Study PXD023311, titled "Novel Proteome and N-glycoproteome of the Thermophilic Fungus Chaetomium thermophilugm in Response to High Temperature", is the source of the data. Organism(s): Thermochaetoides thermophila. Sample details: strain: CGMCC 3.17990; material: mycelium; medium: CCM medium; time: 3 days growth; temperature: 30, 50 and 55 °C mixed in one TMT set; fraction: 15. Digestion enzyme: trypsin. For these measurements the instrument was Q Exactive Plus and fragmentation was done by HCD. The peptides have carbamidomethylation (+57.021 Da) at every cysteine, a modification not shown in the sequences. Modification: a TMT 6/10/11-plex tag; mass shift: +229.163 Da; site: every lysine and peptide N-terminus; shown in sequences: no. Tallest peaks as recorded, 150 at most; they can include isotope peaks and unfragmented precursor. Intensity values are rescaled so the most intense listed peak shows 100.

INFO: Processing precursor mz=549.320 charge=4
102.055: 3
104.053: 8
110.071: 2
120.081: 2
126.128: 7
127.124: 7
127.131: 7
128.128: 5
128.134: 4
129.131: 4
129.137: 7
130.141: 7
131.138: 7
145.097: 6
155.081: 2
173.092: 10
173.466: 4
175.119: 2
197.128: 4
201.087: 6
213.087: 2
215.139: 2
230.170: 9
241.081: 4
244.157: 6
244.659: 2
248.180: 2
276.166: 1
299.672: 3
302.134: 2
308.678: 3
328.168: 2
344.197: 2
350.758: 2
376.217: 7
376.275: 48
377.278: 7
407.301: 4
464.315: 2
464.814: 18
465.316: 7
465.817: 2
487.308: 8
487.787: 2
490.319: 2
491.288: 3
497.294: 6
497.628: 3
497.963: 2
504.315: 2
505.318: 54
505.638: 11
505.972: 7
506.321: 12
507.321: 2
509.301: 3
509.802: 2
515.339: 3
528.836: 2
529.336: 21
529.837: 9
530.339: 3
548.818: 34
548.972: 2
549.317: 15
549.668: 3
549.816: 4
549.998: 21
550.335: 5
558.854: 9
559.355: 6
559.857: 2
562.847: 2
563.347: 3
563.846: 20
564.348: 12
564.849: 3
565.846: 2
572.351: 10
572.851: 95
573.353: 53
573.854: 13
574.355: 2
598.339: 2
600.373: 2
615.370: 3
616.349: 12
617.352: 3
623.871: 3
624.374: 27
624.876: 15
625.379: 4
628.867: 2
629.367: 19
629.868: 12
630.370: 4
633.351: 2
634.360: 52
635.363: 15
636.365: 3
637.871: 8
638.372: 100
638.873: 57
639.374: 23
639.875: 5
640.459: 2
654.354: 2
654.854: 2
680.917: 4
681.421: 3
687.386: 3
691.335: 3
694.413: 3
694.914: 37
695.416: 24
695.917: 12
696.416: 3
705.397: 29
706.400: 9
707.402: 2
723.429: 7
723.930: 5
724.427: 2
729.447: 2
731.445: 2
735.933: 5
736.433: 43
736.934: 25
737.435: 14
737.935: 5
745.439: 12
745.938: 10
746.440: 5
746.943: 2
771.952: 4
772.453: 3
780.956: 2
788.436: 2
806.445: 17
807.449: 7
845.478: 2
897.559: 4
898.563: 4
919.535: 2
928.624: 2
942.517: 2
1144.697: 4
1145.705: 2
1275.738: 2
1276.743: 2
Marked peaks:
ion	m/z
y1	376.275
y2	505.318
y3	634.360
y4	705.397
y5	806.445
y6	919.535
y10^2	691.335
b2^2	350.758
b3^2	407.301
b4	928.624
b4^2	464.814
b5^2	529.336
b6	1144.697
b6^2	572.851
b7	1275.738
b7^2	638.372
b8^2	694.914
b9^2	745.439
b10^2	780.956
b11^2	845.478
y2-H2O	487.308
y2-H2O^2	244.157
y3-H2O	616.349
y3-H2O^2	308.678
y4-H2O	687.386
y4-H2O^2	344.197
y5-H2O	788.436
b6-H2O^2	563.846
b7-H2O^2	629.367
b9-H2O^2	736.433
b10-H2O^2	771.952
parent^4	549.317
internal TA-CO	145.097
internal TA-H2O	155.081
internal TA	173.092
internal LT-H2O	197.128
internal AE	201.087
internal LT	215.139
internal TAE	302.134
imm. E	102.055
imm. M	104.053
whole tag	230.170
reporter	126.128
reporter	127.124
reporter	127.131
reporter	128.128
reporter	128.134
reporter	129.131
reporter	129.137
reporter	130.141
reporter	131.138
y2-H2O^2+i	244.659
y1+i	377.278
b4^2+i	465.316
b4^2+2i	465.817
y2+i	506.321
y2+2i	507.321
b5^2+i	529.837
b5^2+2i	530.339
b6-H2O^2+i	564.348
b6-H2O^2+2i	564.849
b6^2+i	573.353
b6^2+2i	573.854
b6^2+3i	574.355
y3-H2O+i	617.352
b7-H2O^2+i	629.868
b7-H2O^2+2i	630.370
y3+i	635.363
y3+2i	636.365
b7^2+i	638.873
b7^2+2i	639.374
b7^2+3i	639.875
b8^2+i	695.416
b8^2+2i	695.917
b8^2+3i	696.416
y4+i	706.400
y4+2i	707.402
b9-H2O^2+i	736.934
b9-H2O^2+2i	737.435
b9-H2O^2+3i	737.935
b9^2+i	745.938
b9^2+2i	746.440
b9^2+3i	746.943
b10-H2O^2+i	772.453
y5+i	807.449
b6+i	1145.705
b7+i	1276.743
Candidates, best first:
#1 KLIDESMLTAEEK (prob. 0.99)
Modified residues: only the fixed ones; Molecular formula: C88[13C]12H171N18[15N]3O30S; Monoisotopic mass: 2193.2535 Da; Explained intensity: 79%; Cleavages seen: 11 of 12; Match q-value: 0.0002; Taxon: Chaetomium thermophilum; Order not shown by the fragments: K1-L2